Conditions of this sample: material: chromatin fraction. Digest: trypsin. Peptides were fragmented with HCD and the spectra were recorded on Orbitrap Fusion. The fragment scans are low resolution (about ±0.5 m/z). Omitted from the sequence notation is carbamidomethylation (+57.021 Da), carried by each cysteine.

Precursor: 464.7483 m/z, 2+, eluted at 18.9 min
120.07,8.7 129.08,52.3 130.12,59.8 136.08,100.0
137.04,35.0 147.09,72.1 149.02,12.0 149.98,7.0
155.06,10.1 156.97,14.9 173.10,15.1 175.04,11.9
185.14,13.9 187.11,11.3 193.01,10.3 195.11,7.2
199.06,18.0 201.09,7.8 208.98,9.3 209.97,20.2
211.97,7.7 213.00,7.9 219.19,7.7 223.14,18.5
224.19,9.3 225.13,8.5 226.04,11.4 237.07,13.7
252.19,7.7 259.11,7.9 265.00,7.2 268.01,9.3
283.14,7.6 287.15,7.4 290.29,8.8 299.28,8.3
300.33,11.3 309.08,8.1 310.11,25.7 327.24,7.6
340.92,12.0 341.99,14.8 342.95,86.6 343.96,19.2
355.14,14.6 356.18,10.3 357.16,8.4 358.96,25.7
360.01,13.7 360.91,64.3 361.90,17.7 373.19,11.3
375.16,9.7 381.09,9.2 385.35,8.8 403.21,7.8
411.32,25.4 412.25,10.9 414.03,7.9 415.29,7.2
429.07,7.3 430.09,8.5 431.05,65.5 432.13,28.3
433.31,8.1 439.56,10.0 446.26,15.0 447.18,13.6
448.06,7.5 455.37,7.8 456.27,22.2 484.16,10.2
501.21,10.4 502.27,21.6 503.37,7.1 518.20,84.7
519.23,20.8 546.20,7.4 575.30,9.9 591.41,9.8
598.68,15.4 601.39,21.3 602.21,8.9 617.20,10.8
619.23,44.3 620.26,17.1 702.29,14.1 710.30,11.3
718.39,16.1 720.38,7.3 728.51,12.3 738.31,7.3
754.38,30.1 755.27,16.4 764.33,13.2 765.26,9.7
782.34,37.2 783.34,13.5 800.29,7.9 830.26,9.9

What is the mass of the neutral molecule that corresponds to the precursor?
M = (m/z − 1.00728) × 2 = 927.482 Da.

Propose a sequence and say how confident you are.
RFVDTYK - 90%

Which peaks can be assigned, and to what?
120.07 [imm F], 129.08 [a1], 136.08 [imm Y], 147.09 [y1], 287.15 [b2-NH3], 310.11 [y2], 375.16 [a3], 403.21 [b3], 411.32 [y3], 501.21 [b4-NH3], 518.20 [b4], 519.23 [b4 M+1], 619.23 [b5], 620.26 [b5 M+1], 764.33 [b6-H2O], 782.34 [b6], 783.34 [b6 M+1]

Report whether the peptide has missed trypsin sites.
After R1; 1 in total.